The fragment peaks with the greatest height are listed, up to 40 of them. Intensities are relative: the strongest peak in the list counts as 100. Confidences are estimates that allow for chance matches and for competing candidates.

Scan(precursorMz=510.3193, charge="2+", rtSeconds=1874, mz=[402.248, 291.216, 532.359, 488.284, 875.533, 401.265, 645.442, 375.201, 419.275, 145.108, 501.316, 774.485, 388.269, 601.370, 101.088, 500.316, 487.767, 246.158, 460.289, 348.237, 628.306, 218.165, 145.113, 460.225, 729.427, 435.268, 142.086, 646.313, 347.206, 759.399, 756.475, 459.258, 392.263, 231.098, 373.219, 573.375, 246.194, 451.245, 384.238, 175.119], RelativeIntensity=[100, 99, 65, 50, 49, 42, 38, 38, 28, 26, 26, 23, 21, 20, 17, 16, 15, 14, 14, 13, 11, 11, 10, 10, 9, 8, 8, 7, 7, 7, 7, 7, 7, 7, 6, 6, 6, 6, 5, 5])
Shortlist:
1) [+144.1021]-EILTAGK[+144.1021] | 35%
2) [+144.1021]-ELLTAGK[+144.1021] | 35%
Peak annotations under the best match: y3-NH3+ 402.25, y1+ 291.22, y3-H2O+ 401.27, y3+ 419.28, intact tag 145.11, precursor-H2O++ 501.32, b4+ 601.37, b3+ 500.32, a1+ 246.16, y2+ 348.24, b6+ 729.43, a4+ 573.38

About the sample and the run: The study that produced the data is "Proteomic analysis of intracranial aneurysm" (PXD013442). The sample comes from Homo sapiens. The sample: material: brain vessel tissue; groups in itraq mix: control and three intracranial aneurysm subgroups (pooled). Cleaved with trypsin. The instrument was LTQ Orbitrap, and the fragmentation method was HCD.